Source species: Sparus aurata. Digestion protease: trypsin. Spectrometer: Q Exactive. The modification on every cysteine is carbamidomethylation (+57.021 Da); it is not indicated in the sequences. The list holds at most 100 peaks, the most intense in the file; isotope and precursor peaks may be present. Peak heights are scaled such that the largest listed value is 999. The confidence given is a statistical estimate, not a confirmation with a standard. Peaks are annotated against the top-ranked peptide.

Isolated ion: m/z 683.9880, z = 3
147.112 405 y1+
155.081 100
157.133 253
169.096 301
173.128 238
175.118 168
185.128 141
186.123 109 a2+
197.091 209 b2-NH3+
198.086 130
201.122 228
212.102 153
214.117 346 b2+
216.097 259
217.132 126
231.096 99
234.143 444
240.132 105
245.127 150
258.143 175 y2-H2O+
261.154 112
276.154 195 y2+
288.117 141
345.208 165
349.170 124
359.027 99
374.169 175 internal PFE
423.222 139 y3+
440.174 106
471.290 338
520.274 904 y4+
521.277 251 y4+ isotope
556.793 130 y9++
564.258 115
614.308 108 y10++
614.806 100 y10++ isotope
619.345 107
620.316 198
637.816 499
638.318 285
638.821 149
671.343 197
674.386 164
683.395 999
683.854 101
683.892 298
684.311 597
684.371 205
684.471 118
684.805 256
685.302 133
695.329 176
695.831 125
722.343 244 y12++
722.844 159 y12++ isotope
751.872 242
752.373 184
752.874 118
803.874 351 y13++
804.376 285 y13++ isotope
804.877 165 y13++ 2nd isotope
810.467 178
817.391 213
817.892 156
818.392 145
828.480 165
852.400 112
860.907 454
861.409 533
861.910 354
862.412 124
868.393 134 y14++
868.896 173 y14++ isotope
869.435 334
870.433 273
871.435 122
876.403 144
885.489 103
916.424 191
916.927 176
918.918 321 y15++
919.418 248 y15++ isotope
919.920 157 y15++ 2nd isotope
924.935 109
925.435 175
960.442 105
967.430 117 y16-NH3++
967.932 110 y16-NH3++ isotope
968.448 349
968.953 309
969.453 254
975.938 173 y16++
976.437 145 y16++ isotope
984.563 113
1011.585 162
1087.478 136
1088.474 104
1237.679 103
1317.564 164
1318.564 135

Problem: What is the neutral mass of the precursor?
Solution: Neutral mass = 3 × (m/z − 1.00728) = 2048.942 Da.

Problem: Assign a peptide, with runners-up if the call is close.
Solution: VNTEYTDDGREHLPFEK (confidence 99%)

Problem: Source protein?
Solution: Eosinophil peroxidase-like (LOC115581872, A0A671V1D3), residues 382 to 398.